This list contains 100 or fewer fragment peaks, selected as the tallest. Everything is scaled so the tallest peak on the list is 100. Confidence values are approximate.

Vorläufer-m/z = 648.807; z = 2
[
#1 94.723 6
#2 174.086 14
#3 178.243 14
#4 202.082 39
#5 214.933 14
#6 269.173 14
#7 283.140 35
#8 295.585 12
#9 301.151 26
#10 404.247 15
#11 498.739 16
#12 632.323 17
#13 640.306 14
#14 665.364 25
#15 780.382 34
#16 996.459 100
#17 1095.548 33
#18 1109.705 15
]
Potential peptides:
* NSVSEN[Deamidated]NFKEK: 95%
Modified residues: deamidation on N6
Molecular formula: C54H85N15O22
Calculated monoisotopic mass: 1295.5994 Da
Explained intensity: 79%
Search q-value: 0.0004
Precursor neutral mass: 1295.599 Da
Assignments:
174.086  a2+
202.082  b2+
283.140  b3-H2O+
301.151  b3+
404.247  y3+
498.739  y8++
640.306  p-NH3++
665.364  y5+
780.382  y6+
996.459  y8+
1095.548  y9+

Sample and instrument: Conditions of this sample: organism: Saccharomyces cerevisiae. The proteins had been digested by trypsin. Which fragmentation method? HCD.